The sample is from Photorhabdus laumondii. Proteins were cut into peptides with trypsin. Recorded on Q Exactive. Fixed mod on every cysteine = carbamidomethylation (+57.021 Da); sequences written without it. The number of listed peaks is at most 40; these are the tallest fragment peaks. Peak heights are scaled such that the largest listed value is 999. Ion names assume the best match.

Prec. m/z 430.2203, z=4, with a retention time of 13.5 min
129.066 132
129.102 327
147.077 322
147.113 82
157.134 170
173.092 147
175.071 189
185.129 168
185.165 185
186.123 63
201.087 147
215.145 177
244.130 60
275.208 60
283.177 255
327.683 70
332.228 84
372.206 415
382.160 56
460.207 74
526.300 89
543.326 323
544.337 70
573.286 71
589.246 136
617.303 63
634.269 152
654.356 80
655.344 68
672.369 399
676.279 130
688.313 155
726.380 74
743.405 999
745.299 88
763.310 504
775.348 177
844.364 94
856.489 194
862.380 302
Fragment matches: 129.102 (y1-H2O); 147.077 (a2); 147.113 (y1); 157.134 (internal-IA-CO); 175.071 (b2); 185.129 (internal-IA); 186.123 (internal-GK); 201.087 (b4-NH3²⁺); 215.145 (y4²⁺); 244.130 (internal-DK); 275.208 (y2); 283.177 (internal-PGK); 327.683 (y6-H2O²⁺); 332.228 (y3); 372.206 (y7²⁺); 382.160 (b7²⁺); 460.207 (internal-DKTD); 526.300 (y5-NH3); 543.326 (y5); 544.337 (y5 M+1); 573.286 (parent³⁺); 634.269 (b6); 654.356 (y6-H2O); 655.344 (y6-NH3); 672.369 (y6); 726.380 (y7-NH3); 743.405 (y7); 745.299 (b7-H2O); 763.310 (b7); 844.364 (b8-H2O); 856.489 (y8); 862.380 (b8)
Shortlist:
1. SSDKTDEVIAENPGKK (prob. 0.99)
Precursor mass error: -0.5 ppm | Intensity explained: 85% | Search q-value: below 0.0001 | Organism: Photorhabdus laumondii | Residues whose order the peaks leave open: D3-D6